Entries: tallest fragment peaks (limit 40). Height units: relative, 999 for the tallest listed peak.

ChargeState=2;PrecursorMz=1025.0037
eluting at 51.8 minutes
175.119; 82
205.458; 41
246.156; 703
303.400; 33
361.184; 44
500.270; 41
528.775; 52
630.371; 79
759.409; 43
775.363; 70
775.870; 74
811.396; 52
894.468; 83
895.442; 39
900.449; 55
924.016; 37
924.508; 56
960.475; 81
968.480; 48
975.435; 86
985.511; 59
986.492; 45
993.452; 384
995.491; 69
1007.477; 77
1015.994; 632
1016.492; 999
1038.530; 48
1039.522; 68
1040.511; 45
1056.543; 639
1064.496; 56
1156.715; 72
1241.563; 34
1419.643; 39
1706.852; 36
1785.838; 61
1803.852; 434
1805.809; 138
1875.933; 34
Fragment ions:
y1+ +R: 175.119
y2+ +A: 246.156
y3+ +D: 361.184
y5+ +IR: 630.371
y6+ +E: 759.409
y8+ +PE: 985.511
y9+ +A: 1056.543
y9++: 528.775
y13++: 775.363
y16++ +LKE: 960.475
b4+: 500.270
b8+: 993.452
b9+ +A: 1064.496
b12+ +PEE: 1419.643
b15+ +IRD: 1803.852
y8-NH3+: 968.480
y9-H2O+: 1038.530
y9-NH3+: 1039.522
y11-NH3+: 1241.563
b8-H2O+: 975.435
b15-H2O+: 1785.838
parent-H2O++: 1015.994
parent-NH3++: 1016.492
y13++ isotope: 775.870
First choice: ELKEQYSDAPEEIRDAR, 99%
Modifications: none
Molecular formula: C86H137N25O33
Calculated monoisotopic mass: 2047.9811 Da
Bond coverage: 9 of 16
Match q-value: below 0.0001
Residues whose order the peaks leave open: L2-E4, Q5-D8, P10-E11, I13-R14

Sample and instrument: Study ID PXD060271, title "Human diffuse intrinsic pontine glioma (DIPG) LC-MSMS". This one is from Homo sapiens. Recorded for this sample: material: cells; extract: anti-Flag immunoprecipitation. Digestion enzyme: trypsin. Setup: Q Exactive HF, HCD.